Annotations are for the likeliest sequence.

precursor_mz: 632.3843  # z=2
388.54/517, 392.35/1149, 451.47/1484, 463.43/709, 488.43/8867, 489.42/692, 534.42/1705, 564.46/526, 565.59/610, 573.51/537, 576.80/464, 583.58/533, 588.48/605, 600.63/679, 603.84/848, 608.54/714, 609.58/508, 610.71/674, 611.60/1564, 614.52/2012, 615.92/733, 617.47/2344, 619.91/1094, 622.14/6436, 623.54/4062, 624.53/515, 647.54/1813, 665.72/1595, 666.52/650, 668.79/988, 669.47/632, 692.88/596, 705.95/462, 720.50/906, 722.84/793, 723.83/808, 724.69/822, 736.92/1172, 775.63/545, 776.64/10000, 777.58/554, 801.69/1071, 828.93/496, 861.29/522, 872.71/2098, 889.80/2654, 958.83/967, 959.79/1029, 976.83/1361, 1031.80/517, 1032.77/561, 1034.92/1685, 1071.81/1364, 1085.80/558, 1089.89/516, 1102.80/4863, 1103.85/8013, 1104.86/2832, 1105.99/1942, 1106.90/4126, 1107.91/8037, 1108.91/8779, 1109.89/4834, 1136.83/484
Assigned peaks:
488.43: y4
617.47: y5
801.69: y7
872.71: y8
392.35: b1
463.43: b2
534.42: b3
647.54: b4
776.64: b5
889.80: b6
976.83: b7
1089.89: b8
1071.81: b8-H2O
623.54: p-H2O++
489.42: y4 M+1
777.58: b5 M+1
Candidate sequences: {"(+304.21)-SAALEISLR": "very strong, 99%"}
Protein match: Rho GTPase-activating protein 25 (ARHGAP25, P42331); Location: 603-611; Taxon: Homo sapiens; Order taken from the database: none

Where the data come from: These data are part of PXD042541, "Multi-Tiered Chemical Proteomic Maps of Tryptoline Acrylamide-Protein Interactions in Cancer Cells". The sample is from Homo sapiens. Sample conditions: strain: Ramos; material: cells. Protein digestion was performed with trypsin. Tandem mass spectra were obtained by CID. Expect fragment mass errors of up to 0.5 m/z.